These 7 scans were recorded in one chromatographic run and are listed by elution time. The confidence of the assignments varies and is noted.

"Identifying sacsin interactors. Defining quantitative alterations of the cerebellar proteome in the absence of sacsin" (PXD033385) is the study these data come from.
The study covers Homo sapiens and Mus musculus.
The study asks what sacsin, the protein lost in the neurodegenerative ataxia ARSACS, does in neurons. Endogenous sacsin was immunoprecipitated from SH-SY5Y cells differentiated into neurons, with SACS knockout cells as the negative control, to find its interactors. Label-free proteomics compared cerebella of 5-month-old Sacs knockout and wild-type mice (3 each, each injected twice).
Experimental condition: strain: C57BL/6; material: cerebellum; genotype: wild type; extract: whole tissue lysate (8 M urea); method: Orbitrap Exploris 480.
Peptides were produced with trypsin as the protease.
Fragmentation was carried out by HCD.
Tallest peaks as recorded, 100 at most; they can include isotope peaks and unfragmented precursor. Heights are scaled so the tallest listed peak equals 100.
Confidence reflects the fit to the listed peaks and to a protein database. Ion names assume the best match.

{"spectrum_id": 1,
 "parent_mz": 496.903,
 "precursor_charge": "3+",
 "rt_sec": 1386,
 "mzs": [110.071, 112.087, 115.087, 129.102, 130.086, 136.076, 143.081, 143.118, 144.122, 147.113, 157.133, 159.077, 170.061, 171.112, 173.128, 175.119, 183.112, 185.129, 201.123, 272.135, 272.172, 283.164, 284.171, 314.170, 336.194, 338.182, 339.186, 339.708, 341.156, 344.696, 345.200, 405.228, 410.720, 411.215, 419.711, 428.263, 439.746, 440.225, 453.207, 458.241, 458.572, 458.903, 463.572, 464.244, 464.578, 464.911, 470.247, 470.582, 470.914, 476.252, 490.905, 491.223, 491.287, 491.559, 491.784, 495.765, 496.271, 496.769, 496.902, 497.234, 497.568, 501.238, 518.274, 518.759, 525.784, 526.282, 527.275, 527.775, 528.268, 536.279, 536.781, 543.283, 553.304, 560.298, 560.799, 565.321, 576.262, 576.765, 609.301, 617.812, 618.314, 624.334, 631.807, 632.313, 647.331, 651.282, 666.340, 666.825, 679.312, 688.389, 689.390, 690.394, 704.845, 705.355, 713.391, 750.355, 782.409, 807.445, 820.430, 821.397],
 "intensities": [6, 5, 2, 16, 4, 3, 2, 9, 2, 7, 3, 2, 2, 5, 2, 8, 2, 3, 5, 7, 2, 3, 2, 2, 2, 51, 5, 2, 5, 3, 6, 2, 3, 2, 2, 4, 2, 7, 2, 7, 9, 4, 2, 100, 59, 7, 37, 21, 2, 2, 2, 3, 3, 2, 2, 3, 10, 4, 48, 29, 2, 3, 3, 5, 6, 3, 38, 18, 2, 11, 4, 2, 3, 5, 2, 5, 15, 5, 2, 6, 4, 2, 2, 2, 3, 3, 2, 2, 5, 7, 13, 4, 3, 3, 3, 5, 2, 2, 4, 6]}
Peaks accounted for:
- 464.244: parent-98(3+)
- 464.578: parent-98(3+) isotope
- 338.182: y2
- 496.902: parent(3+)
- 527.275: b10-98(2+)
- 497.234: parent(3+) isotope
- 527.775: b10-98(2+) isotope
- 576.262: b10(2+)
- 175.119: y1
- 464.911: parent-98(3+) 2nd isotope
- 440.225: b4-98
- 272.135: b2
- 617.812: y11-98(2+)
- 525.784: y9(2+)
- 821.397: y7-17
- 750.355: y6-17
- 341.156: b3-98
- 576.765: b10(2+) isotope
- 560.298: y10-98(2+)
- 339.186: y2 isotope
- 679.312: y5-17
- 112.087: R-17 immonium
- 618.314: y11-98(2+) isotope
- 526.282: y9(2+) isotope
- 185.129: internal LA
- 553.304: b5-98
- 491.223: parent-17(3+)
- 136.076: Y immonium
- 157.133: internal LA-28
- 651.282: b5
- 490.905: parent-18(3+)
- 491.559: parent-17(3+) isotope
- 624.334: b6-98
- 419.711: y7(2+)
- 115.087: internal AA-28
- 497.568: parent(3+) 2nd isotope
- 159.077: internal AS
- 609.301: y4
- 476.252: y8(2+)
- 782.409: b8-98
- 143.081: internal AA
- 560.799: y10-98(2+) isotope
- 453.207: y3
Sequences that fit: {"RDS(ph)VLAASRDYR": 0.99}
Formula: C58H98N21O23P; Calculated monoisotopic mass: 1487.6882 Da; Bond coverage: 8 of 11; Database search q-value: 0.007

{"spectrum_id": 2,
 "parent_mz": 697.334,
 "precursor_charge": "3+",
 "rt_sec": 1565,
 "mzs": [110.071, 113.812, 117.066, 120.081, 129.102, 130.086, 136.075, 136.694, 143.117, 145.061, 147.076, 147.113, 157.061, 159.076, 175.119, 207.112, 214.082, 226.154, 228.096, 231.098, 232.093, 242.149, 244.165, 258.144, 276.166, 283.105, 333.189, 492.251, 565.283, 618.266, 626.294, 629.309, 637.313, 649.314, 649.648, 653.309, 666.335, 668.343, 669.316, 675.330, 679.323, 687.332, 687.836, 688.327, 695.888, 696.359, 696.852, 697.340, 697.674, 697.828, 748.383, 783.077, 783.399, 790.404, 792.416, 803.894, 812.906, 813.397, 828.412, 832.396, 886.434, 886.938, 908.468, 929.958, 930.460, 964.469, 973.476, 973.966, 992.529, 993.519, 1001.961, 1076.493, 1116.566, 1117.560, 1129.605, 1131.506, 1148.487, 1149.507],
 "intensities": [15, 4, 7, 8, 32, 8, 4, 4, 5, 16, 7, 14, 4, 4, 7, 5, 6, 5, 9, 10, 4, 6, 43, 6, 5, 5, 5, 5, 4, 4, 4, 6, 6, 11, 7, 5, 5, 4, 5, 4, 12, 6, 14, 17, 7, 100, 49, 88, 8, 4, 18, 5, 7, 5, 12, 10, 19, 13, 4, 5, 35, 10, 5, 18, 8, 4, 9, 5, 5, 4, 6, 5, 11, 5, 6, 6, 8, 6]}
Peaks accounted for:
- 697.340: parent(3+)
- 886.434: y14(2+)
- 129.102: y1-18
- 812.906: y13(2+)
- 748.383: y12(2+)
- 929.958: y15(2+)
- 145.061: b2
- 110.071: H immonium
- 147.113: y1
- 649.314: y16(3+)
- 886.938: y14(2+) isotope
- 803.894: y13-18(2+)
- 973.476: y16(2+)
- 697.674: parent(3+) isotope
- 930.460: y15(2+) isotope
- 130.086: y1-17
- 120.081: F immonium
- 117.066: a2
- 649.648: y16(3+) isotope
- 1129.605: y9
- 629.309: y5
- 214.082: b3-18
- 258.144: y2-18
- 992.529: y8
- 492.251: y4
- 964.469: y16-18(2+)
- 618.266: b11(2+)
- 232.093: b3
Sequences that fit: {"SGSSFETQHHHLLHCLEK": 0.99}
Formula: C90H136N28O28S; Calculated monoisotopic mass: 2088.9800 Da; Bond coverage: 11 of 17; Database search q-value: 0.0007

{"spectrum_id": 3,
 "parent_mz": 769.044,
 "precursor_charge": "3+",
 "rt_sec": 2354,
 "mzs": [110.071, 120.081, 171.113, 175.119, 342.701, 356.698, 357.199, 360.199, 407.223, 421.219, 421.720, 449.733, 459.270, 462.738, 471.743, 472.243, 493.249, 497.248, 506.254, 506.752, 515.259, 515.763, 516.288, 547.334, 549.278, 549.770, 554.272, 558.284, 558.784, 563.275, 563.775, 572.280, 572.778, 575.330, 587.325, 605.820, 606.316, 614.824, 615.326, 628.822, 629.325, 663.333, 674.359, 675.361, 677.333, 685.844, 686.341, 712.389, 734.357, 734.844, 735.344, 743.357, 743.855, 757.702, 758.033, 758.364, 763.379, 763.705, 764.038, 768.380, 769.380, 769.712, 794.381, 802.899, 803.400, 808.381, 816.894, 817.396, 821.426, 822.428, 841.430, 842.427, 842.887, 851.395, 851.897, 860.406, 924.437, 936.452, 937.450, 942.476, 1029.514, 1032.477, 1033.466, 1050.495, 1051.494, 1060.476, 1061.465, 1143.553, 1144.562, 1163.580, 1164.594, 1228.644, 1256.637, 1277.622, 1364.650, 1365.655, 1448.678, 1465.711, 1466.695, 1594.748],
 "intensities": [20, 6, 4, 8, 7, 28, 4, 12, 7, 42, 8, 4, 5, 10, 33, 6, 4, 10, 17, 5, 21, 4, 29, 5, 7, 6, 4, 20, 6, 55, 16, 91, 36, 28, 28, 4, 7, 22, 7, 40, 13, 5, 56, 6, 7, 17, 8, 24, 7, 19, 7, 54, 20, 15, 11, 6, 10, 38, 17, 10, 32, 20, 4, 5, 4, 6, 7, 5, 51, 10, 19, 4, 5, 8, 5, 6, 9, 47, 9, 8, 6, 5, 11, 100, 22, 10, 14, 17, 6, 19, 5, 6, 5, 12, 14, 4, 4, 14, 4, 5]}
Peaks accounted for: none made
Sequences that fit: none found

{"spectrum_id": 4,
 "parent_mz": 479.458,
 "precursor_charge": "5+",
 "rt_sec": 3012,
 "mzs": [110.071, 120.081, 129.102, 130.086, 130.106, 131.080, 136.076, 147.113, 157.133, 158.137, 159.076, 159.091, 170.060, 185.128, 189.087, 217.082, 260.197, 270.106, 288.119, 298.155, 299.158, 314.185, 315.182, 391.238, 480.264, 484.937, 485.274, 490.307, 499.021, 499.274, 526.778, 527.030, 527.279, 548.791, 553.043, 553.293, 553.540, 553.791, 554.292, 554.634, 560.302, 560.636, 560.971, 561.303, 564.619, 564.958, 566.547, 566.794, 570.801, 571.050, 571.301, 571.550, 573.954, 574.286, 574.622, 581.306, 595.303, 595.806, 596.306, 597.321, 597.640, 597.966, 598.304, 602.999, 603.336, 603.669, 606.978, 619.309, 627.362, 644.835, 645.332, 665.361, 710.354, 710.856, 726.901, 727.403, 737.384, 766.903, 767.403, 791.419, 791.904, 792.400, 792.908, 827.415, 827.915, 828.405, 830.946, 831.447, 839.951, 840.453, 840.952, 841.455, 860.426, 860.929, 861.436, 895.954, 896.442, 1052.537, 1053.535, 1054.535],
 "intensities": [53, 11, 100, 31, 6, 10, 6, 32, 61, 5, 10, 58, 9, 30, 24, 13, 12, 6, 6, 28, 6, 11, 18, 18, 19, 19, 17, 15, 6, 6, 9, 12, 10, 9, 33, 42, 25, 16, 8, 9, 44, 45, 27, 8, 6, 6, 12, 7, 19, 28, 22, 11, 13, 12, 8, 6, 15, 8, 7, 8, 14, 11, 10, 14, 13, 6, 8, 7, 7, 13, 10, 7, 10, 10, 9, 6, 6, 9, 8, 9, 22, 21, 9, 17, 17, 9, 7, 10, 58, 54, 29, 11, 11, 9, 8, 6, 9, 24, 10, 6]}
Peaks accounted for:
- 129.102: y1-18
- 157.133: a2
- 839.951: y15(2+)
- 159.091: W immonium
- 840.453: y15(2+) isotope
- 110.071: H immonium
- 560.636: y15(3+) isotope
- 560.302: y15(3+)
- 147.113: y1
- 130.086: y1-17
- 185.128: b2
- 840.952: y15(2+) 2nd isotope
- 560.971: y15(3+) 2nd isotope
- 189.087: internal SE-28
- 484.937: y13(3+)
- 315.182: internal WK
- 391.238: y3
- 485.274: y13(3+) isotope
- 490.307: y4
- 602.999: y16(3+)
- 217.082: internal SE
- 603.336: y16(3+) isotope
- 260.197: y2
- 314.185: y5(2+)
- 841.455: y15(2+) 3rd isotope
- 131.080: internal AS-28
- 831.447: y15-18(2+) isotope
- 159.076: internal AS
- 791.419: y14(2+)
- 726.901: y13(2+)
- 561.303: y15(3+) 3rd isotope
- 597.321: b10-17(2+)
- 627.362: y5
- 830.946: y15-18(2+)
- 130.106: y1-18 isotope
- 727.403: y13(2+) isotope
- 270.106: internal ASE-18
- 288.119: internal ASE
- 603.669: y16(3+) 2nd isotope
- 158.137: a2 isotope
Sequences that fit: {"LASEWKPEIRLPSGSDHVMLK": 0.99}
Formula: C107H173N29O31S; Calculated monoisotopic mass: 2392.2573 Da; Bond coverage: 10 of 20; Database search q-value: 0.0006

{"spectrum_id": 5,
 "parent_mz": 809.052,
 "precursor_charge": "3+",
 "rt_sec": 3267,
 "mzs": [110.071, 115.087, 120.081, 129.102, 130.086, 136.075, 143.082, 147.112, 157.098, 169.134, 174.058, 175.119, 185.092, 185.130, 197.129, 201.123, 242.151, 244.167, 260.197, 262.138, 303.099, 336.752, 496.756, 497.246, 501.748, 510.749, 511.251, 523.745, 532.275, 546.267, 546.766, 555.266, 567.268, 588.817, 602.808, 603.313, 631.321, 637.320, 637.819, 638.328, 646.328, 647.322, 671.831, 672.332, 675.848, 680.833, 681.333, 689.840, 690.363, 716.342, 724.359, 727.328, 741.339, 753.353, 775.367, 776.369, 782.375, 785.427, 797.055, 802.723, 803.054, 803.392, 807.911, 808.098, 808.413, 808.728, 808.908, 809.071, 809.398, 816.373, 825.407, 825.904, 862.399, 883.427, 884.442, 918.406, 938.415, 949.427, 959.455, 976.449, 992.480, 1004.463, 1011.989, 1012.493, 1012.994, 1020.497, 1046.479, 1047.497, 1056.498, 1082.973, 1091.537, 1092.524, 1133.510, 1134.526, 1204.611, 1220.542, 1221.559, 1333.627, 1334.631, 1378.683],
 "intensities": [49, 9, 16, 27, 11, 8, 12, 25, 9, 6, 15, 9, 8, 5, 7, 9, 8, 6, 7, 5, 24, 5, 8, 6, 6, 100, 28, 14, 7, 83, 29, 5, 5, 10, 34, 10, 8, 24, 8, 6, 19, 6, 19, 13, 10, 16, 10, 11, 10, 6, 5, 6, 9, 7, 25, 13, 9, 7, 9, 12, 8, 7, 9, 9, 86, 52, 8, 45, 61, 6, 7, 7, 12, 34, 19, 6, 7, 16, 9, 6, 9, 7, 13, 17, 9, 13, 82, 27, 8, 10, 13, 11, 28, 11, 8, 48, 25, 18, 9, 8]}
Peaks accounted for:
- 1046.479: y9
- 110.071: H immonium
- 1220.542: y11
- 1133.510: y10
- 129.102: y1-18
- 147.112: y1
- 775.367: y6
- 884.442: b7
- 1333.627: y12
- 1012.493: y18(2+) isotope
- 949.427: y8
- 523.745: y9(2+)
- 776.369: y6 isotope
- 1011.989: y18(2+)
- 862.399: y7
- 130.086: y1-17
- 1092.524: b9
- 690.363: internal PRLDHA
- 1012.994: y18(2+) 2nd isotope
- 782.375: b14(2+)
- 1334.631: y12 isotope
- 825.904: b15(2+)
- 260.197: y2
- 1004.463: b8-17
- 567.268: y10(2+)
Sequences that fit: {"(carb)-MEVPRLDHALSSPSSPC(cam)EEIK": 0.55}

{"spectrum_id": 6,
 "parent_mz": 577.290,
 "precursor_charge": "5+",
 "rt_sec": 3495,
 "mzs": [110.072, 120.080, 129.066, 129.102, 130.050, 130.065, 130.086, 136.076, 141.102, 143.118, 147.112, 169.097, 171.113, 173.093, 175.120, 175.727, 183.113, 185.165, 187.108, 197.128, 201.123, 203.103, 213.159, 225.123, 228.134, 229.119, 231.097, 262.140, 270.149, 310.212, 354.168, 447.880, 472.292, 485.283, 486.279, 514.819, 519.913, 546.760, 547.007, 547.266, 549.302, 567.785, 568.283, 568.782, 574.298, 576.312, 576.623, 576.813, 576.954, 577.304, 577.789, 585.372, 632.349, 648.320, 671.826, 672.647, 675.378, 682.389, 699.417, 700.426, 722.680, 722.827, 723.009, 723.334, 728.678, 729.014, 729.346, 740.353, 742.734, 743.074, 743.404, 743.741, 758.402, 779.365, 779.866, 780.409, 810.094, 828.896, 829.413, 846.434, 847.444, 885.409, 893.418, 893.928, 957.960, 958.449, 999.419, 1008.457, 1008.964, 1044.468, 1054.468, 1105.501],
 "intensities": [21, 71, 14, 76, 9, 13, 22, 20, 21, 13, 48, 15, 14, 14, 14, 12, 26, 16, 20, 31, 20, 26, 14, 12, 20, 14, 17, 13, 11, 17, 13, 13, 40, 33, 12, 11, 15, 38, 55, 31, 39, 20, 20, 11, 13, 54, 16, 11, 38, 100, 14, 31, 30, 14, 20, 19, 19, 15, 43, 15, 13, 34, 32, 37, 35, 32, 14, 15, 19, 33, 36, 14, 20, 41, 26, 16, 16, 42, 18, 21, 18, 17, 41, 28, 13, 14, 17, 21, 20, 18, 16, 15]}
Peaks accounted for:
- 129.102: y1-18
- 120.080: F immonium
- 147.112: y1
- 699.417: b6
- 828.896: y15(2+)
- 779.365: y14(2+)
- 893.418: y16(2+)
- 472.292: b4
- 549.302: b10(2+)
- 723.334: y13(2+) isotope
- 728.678: y20(3+)
- 722.827: y13(2+)
- 729.014: y20(3+) isotope
- 585.372: b5
- 197.128: internal PV
- 203.103: internal TE-28
- 779.866: y14(2+) isotope
- 130.086: y1-17
- 110.072: H immonium
- 1008.457: y18(2+)
- 141.102: internal PA-28
- 228.134: b4-17(2+)
- 201.123: internal EV-28
- 1008.964: y18(2+) isotope
- 675.378: y6
- 672.647: y18(3+)
- 829.413: y8-18
- 231.097: internal TE
- 310.212: internal PVL
- 185.165: internal VL-28
- 169.097: internal PA
- 1105.501: y10
- 519.913: y14(3+)
- 682.389: b6-17
- 700.426: b6 isotope
- 729.346: y20(3+) 2nd isotope
- 173.093: internal AT
- 229.119: internal EV
- 213.159: internal VL
- 958.449: y9-18
- 447.880: y12(3+)
- 262.140: y2
- 957.960: y17(2+)
Sequences that fit: {"KFPVLNPATEEVICHVEEGDKADVDK": 0.99}
Formula: C126H200N32O43S; Calculated monoisotopic mass: 2881.4168 Da; Bond coverage: 14 of 25; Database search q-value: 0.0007

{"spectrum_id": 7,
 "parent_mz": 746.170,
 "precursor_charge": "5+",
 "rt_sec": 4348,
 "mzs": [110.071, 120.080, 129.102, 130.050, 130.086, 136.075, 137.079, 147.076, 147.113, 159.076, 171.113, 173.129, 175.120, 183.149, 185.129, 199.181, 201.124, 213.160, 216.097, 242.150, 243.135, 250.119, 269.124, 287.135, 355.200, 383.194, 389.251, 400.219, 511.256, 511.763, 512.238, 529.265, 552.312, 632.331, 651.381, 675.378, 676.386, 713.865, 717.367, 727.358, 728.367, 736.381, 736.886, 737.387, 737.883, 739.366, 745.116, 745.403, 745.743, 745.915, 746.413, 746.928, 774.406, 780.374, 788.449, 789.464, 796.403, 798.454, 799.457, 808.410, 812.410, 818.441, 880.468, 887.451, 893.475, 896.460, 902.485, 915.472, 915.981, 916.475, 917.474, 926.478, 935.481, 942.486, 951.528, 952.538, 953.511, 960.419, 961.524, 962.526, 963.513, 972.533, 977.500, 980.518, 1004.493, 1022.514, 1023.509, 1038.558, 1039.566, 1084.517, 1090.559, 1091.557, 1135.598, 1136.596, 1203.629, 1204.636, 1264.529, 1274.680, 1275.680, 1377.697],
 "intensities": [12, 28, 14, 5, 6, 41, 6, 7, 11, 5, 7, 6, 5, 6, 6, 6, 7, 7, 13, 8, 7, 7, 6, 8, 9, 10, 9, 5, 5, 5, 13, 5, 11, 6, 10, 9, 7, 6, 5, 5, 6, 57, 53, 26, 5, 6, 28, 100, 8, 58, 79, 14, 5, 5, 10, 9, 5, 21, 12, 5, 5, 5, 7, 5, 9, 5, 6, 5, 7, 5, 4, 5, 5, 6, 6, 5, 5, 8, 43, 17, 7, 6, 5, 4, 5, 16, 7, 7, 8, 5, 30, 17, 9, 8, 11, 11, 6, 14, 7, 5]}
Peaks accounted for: none made
Sequences that fit: no confident match